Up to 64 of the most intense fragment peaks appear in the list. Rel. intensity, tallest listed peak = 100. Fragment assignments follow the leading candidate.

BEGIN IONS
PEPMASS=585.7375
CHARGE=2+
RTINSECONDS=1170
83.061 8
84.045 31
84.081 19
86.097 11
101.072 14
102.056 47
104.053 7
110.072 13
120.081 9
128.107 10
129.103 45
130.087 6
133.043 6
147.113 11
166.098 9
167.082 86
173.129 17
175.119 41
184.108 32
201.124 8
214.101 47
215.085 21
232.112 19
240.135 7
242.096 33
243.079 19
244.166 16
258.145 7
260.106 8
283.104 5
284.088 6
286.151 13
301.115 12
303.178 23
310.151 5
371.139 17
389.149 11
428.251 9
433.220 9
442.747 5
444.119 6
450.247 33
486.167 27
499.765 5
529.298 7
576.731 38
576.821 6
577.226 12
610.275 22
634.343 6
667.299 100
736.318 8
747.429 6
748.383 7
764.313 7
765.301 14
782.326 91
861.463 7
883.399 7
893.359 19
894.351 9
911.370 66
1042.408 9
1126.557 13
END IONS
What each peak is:
y1 +R	175.12
y2 +Q	303.18
y3 +F	450.25
y4 +C[Carbamidomethyl]	610.28
y5 +G	667.30
y6 +N[Deamidated]	782.33
y7 +E	911.37
y8 +M	1042.41
b2 +QM	260.11
b3 +E	389.15
y2-NH3	286.15
y3-NH3	433.22
y6-NH3	765.30
y7-H2O	893.36
y7-NH3	894.35
b2-H2O	242.10
b2-NH3	243.08
b3-H2O	371.14
b4-H2O	486.17
a1	101.07
a2	232.11
p-H2O++	576.73
p-NH3++	577.23
Imm-E-H2O	84.05
Imm-E	102.06
Imm-M	104.05
Imm-F	120.08
Imm-C(cam)	133.04
Peptide matches:
1) QMEN[Deamidated]GC[Carbamidomethyl]FQR (confident)
Modifications: deamidation on N4 and carbamidomethylation on C6
Molecular formula: C46H71N15O17S2
Calculated monoisotopic mass: 1169.4594 Da
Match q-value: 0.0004
Observed mass: 1169.460 Da
Order taken from the database: none

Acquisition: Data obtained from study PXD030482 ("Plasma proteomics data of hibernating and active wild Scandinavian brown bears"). The sample originates from Ursus arctos arctos. Conditions of this sample: material: blood plasma (EDTA); extract: 50K MWCO filter permeate. Peptides were generated by digestion with trypsin. Spectra from Q Exactive HF, fragmentation method HCD.